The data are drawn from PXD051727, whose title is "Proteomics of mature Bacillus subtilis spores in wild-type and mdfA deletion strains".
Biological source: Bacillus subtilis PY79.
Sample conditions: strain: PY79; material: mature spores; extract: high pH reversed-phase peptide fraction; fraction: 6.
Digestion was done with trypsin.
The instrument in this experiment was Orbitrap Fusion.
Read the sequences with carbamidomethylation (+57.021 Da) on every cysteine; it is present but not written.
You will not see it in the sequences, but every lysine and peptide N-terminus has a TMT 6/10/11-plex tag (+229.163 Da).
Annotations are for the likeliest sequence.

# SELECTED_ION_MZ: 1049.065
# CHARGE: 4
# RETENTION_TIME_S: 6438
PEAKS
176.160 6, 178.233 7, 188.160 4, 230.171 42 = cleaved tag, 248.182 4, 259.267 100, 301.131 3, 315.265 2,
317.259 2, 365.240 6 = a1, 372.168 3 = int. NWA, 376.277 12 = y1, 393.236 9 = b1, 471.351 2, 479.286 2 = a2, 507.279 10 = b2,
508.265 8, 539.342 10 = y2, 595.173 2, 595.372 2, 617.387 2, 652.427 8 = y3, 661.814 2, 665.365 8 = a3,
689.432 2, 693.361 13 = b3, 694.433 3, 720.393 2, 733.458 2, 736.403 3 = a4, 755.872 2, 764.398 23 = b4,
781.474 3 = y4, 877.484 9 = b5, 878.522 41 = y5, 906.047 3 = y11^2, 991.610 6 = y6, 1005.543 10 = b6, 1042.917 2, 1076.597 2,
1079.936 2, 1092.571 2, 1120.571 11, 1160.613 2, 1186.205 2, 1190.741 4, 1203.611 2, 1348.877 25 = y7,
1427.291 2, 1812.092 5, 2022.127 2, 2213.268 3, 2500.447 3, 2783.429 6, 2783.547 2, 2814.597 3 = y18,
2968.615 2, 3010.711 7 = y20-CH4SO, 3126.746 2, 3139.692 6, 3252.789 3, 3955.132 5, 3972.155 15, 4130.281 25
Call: YNWALQNM[+15.9949]ISVEESKDSFLDKLPELYK, probability 0.90
Monoisotopic mass: 4192.2578 Da; Explained intensity: 49%; Organism: Bacillus subtilis